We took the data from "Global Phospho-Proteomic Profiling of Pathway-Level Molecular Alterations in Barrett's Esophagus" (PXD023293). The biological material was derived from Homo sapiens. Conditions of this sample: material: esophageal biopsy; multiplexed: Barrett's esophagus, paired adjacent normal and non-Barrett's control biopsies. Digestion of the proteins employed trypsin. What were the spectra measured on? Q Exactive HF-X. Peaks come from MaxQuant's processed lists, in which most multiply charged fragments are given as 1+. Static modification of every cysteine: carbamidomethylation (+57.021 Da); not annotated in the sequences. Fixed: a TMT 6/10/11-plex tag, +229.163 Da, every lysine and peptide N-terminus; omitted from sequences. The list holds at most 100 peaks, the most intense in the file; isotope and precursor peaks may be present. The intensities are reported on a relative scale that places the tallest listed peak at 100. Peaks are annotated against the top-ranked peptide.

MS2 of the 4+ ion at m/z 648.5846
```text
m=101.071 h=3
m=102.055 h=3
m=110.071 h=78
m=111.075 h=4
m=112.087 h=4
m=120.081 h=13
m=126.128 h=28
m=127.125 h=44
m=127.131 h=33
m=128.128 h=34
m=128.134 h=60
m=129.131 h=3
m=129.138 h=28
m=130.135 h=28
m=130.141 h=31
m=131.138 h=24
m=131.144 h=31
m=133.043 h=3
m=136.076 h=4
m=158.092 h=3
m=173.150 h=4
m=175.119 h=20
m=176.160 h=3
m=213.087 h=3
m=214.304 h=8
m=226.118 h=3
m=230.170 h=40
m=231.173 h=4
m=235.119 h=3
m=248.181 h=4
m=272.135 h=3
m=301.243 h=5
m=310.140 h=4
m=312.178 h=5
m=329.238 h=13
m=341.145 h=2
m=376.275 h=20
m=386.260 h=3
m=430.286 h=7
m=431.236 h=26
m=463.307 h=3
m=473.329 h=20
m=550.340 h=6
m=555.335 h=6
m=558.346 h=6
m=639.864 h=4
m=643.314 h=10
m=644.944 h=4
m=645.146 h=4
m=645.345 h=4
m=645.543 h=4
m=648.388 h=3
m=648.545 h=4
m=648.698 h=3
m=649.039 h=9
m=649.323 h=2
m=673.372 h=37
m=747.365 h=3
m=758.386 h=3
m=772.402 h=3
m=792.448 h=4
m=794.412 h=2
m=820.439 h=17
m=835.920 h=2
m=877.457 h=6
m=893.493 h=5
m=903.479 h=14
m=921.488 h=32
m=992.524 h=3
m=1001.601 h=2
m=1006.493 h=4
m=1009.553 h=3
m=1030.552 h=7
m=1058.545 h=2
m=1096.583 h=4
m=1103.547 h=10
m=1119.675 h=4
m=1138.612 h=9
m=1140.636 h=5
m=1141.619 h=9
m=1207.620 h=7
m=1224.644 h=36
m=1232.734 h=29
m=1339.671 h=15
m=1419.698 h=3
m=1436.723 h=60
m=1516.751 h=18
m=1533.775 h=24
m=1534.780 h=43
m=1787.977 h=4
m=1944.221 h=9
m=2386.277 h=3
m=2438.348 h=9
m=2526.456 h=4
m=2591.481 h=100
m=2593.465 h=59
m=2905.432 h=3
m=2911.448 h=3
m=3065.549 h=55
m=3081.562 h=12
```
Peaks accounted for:
y1	175.119
y4	431.236
y6	643.314
y9	1009.553
y10	1096.583
y11	1224.644
y12	1339.671
y13	1436.723
y14	1533.775
y15²⁺	835.920
b1	329.238
b2	430.286
b3	558.346
b4	673.372
b5	820.439
b6	921.488
b7	1058.545
y1-NH3	158.092
y2-NH3	272.135
y9-NH3	992.524
y11-NH3	1207.620
y13-NH3	1419.698
y14-NH3	1516.751
y14-H2O²⁺	758.386
b6-H2O	903.479
a1	301.243
a5	792.448
a6	893.493
a7	1030.552
int PD	213.087
int HP	235.119
int PPD	310.140
int PDQ	341.145
imm(Q)	101.071
imm(H)	110.071
imm(R-NH3)	112.087
imm(F)	120.081
tag ion	230.170
reporter	126.128
reporter	127.125
reporter	127.131
reporter	128.128
reporter	128.134
reporter	129.131
reporter	129.138
reporter	130.135
reporter	130.141
reporter	131.138
reporter	131.144
imm(H) M+1	111.075
tag ion M+1	231.173
y14 M+1	1534.780
Call: VTQDFTHPPDQSPLRPDAANR [firm]
Mods: only the fixed ones | Formula: C109[13C]4H176N33[15N]O36 | Matched intensity: 66% | Bond coverage: 15 of 20 | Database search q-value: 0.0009 | Protein's organism: Homo sapiens | Neutral mass: 2590.309 Da | Order not shown by the fragments: P13-R15, P16-D17, A18-N20